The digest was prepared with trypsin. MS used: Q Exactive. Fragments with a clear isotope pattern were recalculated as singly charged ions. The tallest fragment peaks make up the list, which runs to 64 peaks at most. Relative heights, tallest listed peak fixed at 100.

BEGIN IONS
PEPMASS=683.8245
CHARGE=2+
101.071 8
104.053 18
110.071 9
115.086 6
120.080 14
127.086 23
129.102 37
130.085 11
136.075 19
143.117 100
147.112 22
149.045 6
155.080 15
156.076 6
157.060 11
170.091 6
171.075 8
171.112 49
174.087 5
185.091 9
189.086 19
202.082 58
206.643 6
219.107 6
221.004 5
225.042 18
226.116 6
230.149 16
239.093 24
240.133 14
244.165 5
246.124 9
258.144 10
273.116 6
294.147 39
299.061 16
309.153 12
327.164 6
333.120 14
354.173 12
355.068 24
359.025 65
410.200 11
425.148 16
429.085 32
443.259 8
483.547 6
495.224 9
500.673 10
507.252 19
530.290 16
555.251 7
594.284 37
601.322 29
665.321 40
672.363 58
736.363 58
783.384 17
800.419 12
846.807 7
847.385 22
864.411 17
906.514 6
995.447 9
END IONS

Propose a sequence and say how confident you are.
  GISNMQAASGGVM[+15.9949]K, probability 0.99

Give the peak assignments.
147.112 y(1)
294.147 y(2)
507.252 y(5)
594.284 y(6)
665.321 y(7)
736.363 y(8)
864.411 y(9)
995.447 y(10)
555.251 y(11)^2+
171.112 b(2)
258.144 b(3)
129.102 y(1)-18
130.085 y(1)-17
443.259 y(5)-64
530.290 y(6)-64
601.322 y(7)-64
672.363 y(8)-64
800.419 y(9)-64
847.385 y(9)-17
240.133 b(3)-18
354.173 b(4)-18
143.117 a(2)
230.149 a(3)
174.087 int(SN-28)
202.082 int(SN)
273.116 int(ASGG)
333.120 int(SNM)
101.071 immonium Q
104.053 immonium M

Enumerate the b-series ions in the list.
b2 and b3.

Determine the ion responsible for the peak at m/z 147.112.
Ion y(1) is the peak at m/z 147.112: the last residue (K), charge 1+.

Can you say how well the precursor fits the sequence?
Calculated m/z: 683.8263; error: -2.6 ppm.

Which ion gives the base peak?
Peak m/z 143.117 -> a(2): the first 2 residues (GI), charge 1+, minus CO.